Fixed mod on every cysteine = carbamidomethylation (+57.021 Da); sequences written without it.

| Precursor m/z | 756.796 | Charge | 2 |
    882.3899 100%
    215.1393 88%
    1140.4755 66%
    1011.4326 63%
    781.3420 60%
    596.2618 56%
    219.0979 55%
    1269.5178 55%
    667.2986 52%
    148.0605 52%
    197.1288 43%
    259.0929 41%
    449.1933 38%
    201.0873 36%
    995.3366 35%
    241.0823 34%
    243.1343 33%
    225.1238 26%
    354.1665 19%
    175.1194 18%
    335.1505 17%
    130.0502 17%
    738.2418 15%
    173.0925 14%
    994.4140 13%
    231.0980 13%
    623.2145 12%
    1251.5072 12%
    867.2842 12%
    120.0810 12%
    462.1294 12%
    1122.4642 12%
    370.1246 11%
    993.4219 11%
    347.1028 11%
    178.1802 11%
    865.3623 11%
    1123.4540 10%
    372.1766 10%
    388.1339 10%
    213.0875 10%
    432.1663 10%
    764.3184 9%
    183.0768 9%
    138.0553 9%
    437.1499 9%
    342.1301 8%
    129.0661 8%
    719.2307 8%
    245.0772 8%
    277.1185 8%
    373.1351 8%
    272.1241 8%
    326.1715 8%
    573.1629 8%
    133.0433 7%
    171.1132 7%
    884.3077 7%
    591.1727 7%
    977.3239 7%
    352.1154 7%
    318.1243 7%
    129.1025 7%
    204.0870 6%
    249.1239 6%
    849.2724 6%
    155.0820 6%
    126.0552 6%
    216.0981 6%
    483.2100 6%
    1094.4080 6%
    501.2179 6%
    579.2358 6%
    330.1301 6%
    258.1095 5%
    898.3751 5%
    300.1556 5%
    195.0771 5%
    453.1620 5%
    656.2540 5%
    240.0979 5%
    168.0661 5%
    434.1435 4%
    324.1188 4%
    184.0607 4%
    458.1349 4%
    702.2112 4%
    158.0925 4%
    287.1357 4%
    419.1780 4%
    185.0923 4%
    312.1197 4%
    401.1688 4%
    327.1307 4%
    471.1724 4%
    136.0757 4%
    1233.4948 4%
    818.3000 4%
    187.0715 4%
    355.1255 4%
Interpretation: FECGEDEQVAEAE
Match probability: 99%
Calculated mass: 1511.5722 Da | Explained intensity: 20% | Bond coverage: 9 of 12 | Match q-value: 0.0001 | Protein match: Elongation factor Ts, mitochondrial (Tsfm, Q9CZR8) | Residues: 312-324 | Organism: Mus musculus | Order taken from the database: F1-E2, G4-E5, A10-E11
Marked peaks: imm. F at 120.0810, y1-H2O at 130.0502, imm. C(cam) at 133.0433, y1 at 148.0605, y2-H2O at 201.0873, y2 at 219.0979, a2 at 249.1239, b2 at 277.1185, y3-H2O at 330.1301, y4-H2O at 401.1688, y4 at 419.1780, b3 at 437.1499, b5 at 623.2145, b6 at 738.2418, b7-H2O at 849.2724, b7 at 867.2842, b8-H2O at 977.3239, b8 at 995.3366, b9 at 1094.4080
Further peaks fit a co-eluting peptide: ELEEETNAFNCR (2+, m/z 756.33): y1 at 175.1194, b2 at 243.1343, y2 at 335.1505, b3 at 372.1766, y3 at 449.1933, b4 at 501.2179, y4 at 596.2618, y5 at 667.2986, y6 at 781.3420, y7 at 882.3899, y8 at 1011.4326, y9 at 1140.4755, y10 at 1269.5178

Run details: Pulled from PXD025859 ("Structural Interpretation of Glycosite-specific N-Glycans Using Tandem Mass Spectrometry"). Conditions of this sample: organism: Mus musculus; material: brain; treatment: hexosaminidase. Enzymatic digestion was performed using trypsin. Tandem mass spectra were obtained on Orbitrap Fusion Lumos by means of HCD fragmentation.